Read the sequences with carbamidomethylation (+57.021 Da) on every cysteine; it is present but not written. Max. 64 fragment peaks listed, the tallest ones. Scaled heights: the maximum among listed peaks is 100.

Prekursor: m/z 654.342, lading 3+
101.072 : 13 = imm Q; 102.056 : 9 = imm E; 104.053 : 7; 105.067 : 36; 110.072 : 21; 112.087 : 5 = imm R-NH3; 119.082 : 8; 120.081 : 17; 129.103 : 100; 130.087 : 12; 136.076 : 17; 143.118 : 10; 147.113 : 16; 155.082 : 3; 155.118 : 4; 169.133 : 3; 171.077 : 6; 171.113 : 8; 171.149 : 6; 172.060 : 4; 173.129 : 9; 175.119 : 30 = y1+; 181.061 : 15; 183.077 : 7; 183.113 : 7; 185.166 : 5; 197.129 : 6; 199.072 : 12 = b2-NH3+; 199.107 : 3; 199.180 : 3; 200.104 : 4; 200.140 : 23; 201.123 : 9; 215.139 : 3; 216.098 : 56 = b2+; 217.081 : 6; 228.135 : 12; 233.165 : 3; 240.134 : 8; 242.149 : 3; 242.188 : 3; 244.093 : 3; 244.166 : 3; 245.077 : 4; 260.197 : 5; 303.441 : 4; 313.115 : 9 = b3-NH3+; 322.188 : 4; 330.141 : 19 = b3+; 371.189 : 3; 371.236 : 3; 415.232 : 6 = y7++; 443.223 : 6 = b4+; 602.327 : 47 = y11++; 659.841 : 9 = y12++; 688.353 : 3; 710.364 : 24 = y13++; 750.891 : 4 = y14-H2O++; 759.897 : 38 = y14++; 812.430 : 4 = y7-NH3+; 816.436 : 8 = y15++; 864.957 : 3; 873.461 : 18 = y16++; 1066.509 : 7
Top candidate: SQNIVTDSSSLNAEAIRR - high
Molecular formula: C79H137N27O31 | Monoisotopic mass: 1959.9974 Da | Share of listed intensity explained: 42% | Protein: Spectrin beta chain (SPTBN1, A0ABI7VQT8) | Neutral mass: 1960.004 Da

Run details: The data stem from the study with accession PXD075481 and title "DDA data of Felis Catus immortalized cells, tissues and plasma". The sample under study is from Felis catus. Conditions of this sample: material: brain tissue; health: healthy. Digest: trypsin. Instrument: Q Exactive HF (fragmentation by HCD).